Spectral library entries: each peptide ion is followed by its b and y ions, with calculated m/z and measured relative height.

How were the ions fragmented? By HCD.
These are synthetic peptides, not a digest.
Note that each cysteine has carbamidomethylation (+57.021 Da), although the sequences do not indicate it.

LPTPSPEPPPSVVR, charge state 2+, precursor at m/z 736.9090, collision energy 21
175.119 7 y1
211.144 10 b2
312.192 29 b3
376.227 4 y7(2+)
489.274 27 y9(2+)
496.277 18 b5
581.317 100 y11(2+)
631.841 46 y12(2+)
680.367 25 y13(2+)
722.372 27 b7
751.446 49 y7
977.541 28 y9
1064.573 4 y10
1161.626 37 y11
1262.674 12 y12

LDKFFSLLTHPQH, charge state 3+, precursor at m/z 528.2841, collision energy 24
156.077 41 y1
229.118 23 b2
310.151 17 y5(2+)
366.693 30 y6(2+)
381.188 40 y3
466.751 19 y8(2+)
504.282 22 b4
518.247 17 y4
540.285 46 y9(2+)
601.832 22 b10(2+)
613.819 100 y10(2+)
619.295 41 y5
677.867 54 y11(2+)
714.388 43 b12(2+)
732.379 25 y6
735.380 47 y12(2+)
738.382 12 b6
851.466 26 b7
964.550 14 b8

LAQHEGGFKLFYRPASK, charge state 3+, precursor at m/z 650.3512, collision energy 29
147.113 34 y1
185.128 30 b2
234.145 5 y2
313.187 11 b3
402.235 11 y4
450.246 11 b4
484.751 22 b9(2+)
491.279 27 y8(2+)
541.293 29 b10(2+)
555.327 7 y9(2+)
558.336 71 y5
579.289 21 b5
614.827 12 b11(2+)
636.310 7 b6
685.883 28 y12(2+)
693.331 11 b7
721.399 44 y6
750.404 49 y13(2+)
818.933 88 y14(2+)
840.400 37 b8
858.454 8 b15(2+)
868.468 100 y7
882.963 25 y15(2+)
918.481 17 y16(2+)
968.495 16 b9
981.552 50 y8
1109.647 10 y9
1370.758 6 y12

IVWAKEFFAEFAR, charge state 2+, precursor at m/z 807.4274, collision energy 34
175.119 14 y1
213.160 28 b2
246.156 5 y2
393.224 16 y3
399.239 31 b3
470.276 15 b4
522.267 8 y4
572.793 34 y9(2+)
593.304 21 y5
598.371 1 b5
608.311 20 y10(2+)
701.351 42 y11(2+)
727.414 8 b6
740.373 30 y6
750.885 11 y12(2+)
874.482 2 b7
887.441 64 y7
1016.484 100 y8
1144.579 60 y9
1215.616 55 y10
1401.695 36 y11
1500.763 2 y12

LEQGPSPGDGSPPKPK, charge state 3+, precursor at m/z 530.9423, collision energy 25
147.113 2 y1
243.134 68 b2
244.166 9 y2
283.687 24 y5(2+)
327.203 3 y6(2+)
355.713 6 y7(2+)
371.193 20 b3
413.227 2 y8(2+)
428.214 8 b4
441.738 1 y9(2+)
469.313 8 y4
490.264 52 y10(2+)
525.267 27 b5
533.780 4 y11(2+)
566.366 43 y5
582.306 41 y12(2+)
610.817 90 y13(2+)
612.299 11 b6
653.398 4 y6
674.331 1 b14(2+)
674.846 100 y14(2+)
710.420 9 y7
739.368 18 y15(2+)
825.446 3 y8
881.400 3 b9
882.468 4 y9
938.421 3 b10
979.521 5 y10
1025.453 5 b11
1066.553 1 y11